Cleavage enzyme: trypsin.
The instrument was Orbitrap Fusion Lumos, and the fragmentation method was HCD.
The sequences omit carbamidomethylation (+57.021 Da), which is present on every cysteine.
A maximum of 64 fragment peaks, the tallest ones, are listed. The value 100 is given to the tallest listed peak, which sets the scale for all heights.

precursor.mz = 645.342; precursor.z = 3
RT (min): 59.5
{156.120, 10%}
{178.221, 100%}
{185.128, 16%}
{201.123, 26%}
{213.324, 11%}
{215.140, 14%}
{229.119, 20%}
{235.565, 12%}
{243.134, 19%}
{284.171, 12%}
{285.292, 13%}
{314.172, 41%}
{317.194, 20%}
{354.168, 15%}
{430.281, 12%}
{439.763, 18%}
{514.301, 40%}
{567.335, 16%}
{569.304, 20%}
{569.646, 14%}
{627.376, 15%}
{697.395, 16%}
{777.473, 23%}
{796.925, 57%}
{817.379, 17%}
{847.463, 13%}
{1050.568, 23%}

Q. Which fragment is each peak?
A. 317.19: y3 | 430.28: y4 | 567.34: y5 | 284.17: y5++ | 777.47: y7 | 439.76: y8++ | 1050.57: y10 | 796.93: y14++ | 569.30: y15+++ | 229.12: b2 | 201.12: a2

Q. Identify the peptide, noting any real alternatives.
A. LDIGNEK(+114.04)GDTPLHIAAR
Confidence: 99%